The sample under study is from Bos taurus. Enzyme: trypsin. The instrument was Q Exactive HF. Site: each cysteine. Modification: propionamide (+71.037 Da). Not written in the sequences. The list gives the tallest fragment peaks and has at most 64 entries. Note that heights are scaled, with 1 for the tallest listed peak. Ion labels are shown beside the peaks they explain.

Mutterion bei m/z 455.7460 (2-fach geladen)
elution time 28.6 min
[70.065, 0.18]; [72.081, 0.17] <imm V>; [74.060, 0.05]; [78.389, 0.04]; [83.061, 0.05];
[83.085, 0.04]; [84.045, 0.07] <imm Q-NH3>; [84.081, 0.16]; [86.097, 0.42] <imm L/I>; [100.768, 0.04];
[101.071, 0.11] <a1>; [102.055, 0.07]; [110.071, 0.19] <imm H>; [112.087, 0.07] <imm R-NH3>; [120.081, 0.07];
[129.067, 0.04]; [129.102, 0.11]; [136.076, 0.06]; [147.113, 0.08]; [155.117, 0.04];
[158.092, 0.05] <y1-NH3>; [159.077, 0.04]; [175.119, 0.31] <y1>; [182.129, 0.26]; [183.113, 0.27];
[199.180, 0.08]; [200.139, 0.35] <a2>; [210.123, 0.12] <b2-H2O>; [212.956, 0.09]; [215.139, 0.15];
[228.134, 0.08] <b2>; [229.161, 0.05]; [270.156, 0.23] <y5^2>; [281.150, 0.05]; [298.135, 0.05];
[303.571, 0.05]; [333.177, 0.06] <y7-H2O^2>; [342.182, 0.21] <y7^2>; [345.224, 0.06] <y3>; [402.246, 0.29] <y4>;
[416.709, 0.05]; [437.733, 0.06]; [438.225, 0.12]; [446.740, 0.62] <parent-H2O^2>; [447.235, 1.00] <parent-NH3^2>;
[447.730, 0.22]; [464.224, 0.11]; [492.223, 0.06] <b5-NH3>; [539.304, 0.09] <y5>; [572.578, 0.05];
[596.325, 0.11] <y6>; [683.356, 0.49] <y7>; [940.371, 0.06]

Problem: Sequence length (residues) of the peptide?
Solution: 9 amino acid residues.

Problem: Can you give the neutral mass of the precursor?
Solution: A neutral mass of 909.477 Da follows from (m/z − 1.00728) × 2.

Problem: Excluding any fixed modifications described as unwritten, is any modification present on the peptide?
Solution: Modifications to report: none.

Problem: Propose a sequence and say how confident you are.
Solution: QVSGHGGLR, 0.99

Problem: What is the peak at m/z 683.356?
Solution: m/z 683.356 corresponds to y7, i.e. the last 7 residues (SGHGGLR), charge 1+.

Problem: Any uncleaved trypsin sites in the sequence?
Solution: No site was missed.

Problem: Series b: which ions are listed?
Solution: b2.

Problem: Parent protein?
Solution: NADH dehydrogenase [ubiquinone] 1 alpha subcomplex subunit 12 (NDUFA12, O97725), residues 13 to 21.